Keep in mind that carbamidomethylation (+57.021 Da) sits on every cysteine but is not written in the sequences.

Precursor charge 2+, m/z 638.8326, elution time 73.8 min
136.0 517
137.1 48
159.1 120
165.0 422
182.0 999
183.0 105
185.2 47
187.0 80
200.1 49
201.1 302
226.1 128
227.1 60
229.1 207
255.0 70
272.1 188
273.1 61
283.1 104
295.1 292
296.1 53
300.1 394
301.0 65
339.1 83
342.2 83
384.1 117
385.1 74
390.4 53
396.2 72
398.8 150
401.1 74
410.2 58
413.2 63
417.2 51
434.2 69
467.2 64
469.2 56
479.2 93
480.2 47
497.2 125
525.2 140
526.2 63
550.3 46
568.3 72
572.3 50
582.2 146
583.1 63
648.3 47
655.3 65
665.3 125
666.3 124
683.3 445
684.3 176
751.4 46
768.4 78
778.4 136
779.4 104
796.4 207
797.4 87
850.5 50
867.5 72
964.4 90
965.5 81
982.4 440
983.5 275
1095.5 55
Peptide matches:
- WLTGPQLADLY: 99%
Theoretical neutral mass: 1275.6499 Da
Precursor mass error: +0.6 ppm
Explained intensity: 61%
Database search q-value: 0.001
Protein match: Enolase 1 (ENO1, P00924)
Protein positions: 273-283
Precursor neutral mass: 1275.651 Da
Peptide ends: one end was not made by the enzyme
Order not fixed by the main ion series: W1-L2, G4-Q6
Matched peaks:
- y1, 182.0
- y2, 295.1
- y3, 410.2
- b2, 300.1
- b3, 401.1
- b6, 683.3
- b7, 796.4
- b8, 867.5
- b9, 982.4
- b10, 1095.5
- y1-NH3, 165.0
- b2-NH3, 283.1
- b3-NH3, 384.1
- b6-H2O, 665.3
- b7-H2O, 778.4
- b8-NH3, 850.5
- b9-H2O, 964.4
- a2, 272.1
- a6, 655.3
- a7, 768.4
- imm(Y), 136.0
- b6 isotope, 684.3
- b7 isotope, 797.4
- b9 isotope, 983.5

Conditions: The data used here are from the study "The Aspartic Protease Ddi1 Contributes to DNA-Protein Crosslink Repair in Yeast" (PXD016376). Origin (species): Saccharomyces cerevisiae. Chromatin pellets in 8 M urea, reduced/alkylated, Benzonase plus LysC then trypsin digestion, C18 desalting; 50 cm C18 nano-LC (nLC1000) on Orbitrap Fusion, HCD/EThcD fragmentation, ion-trap MS/MS, SILAC quantification. Protease: trypsin. MS instrument: Orbitrap Fusion | fragmentation: HCD. Fragment masses are of low resolution, good to about 0.5 m/z.